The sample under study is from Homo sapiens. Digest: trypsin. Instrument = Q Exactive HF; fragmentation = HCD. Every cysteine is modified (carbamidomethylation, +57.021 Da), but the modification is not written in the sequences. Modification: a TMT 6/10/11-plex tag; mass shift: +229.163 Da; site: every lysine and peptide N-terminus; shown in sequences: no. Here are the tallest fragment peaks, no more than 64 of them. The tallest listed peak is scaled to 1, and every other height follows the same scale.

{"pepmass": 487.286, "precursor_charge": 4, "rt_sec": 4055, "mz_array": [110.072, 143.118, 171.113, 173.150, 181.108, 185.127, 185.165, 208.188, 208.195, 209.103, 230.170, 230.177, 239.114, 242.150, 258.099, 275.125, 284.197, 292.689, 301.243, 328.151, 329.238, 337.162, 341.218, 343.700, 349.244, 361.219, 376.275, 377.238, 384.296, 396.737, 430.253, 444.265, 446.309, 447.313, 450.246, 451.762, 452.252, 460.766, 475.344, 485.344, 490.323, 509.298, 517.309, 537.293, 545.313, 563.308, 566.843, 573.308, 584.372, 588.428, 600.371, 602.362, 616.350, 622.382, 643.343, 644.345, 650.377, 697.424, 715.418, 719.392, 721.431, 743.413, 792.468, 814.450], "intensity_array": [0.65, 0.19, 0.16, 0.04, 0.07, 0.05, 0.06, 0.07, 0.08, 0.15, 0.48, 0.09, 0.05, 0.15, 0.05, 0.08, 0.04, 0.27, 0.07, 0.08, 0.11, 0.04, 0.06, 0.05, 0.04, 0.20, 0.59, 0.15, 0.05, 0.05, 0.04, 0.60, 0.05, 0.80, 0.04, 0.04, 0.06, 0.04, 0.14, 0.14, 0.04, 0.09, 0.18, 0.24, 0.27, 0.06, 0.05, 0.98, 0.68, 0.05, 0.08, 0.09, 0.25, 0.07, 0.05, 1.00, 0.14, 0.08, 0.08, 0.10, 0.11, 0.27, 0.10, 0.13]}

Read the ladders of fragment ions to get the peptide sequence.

Neutral precursor mass: 1945.115 Da, from m/z 487.286 at charge 4+.

y series from the C-terminal end, starting value H2O + H+ (19.018):
y1 376.275: +357.257 = K(+229.16)
y2 447.313: +71.038 = A
y3 584.372: +137.059 = H
y4 721.431: +137.059 = H
y5 792.468: +71.037 = A
From the last y ion up to MH+: 1153.65 = an unassigned stretch

Here is the b series, read from the N-terminus and starting from a proton (1.007):
b1 329.238: +328.231 = V with the terminal +229.16
b2 444.265: +115.027 = D
b3 573.308: +129.043 = E
b4 644.345: +71.037 = A
b5 743.413: +99.068 = V
b6 814.450: +71.037 = A

Between the cleavages of b 814.450 and y 792.468, by the precursor mass: 340.21 = an unassigned stretch

Partial sequence: VDEAVA<gap 340.21>AHHAK.

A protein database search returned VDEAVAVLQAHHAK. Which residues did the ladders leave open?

The gap of 340.21 is VLQ, calculated 340.211.
Calculated mass 1945.115 Da; observed 1945.115 Da.

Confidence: 99%
Assignments: 110.072 imm(H); 143.118 int. AV-CO; 171.113 int. AV; 181.108 int. AH-CO; 209.103 int. AH; 230.170 cleaved tag; 242.150 int. LQ; 275.125 int. HH; 284.197 int. AVL; 292.689 y3^2; 301.243 a1; 329.238 b1; 337.162 int. QAH; 341.218 int. VLQ; 361.219 y4^2; 376.275 y1; 396.737 y5^2; 444.265 b2; 447.313 y2; 450.246 int. LQAH; 452.252 y6-NH3^2; 460.766 y6^2; 517.309 y7^2; 545.313 a3; 566.843 y8^2; 573.308 b3; 584.372 y3; 602.362 y9^2; 616.350 a4; 644.345 b4; 715.418 a5; 721.431 y4; 743.413 b5; 792.468 y5; 814.450 b6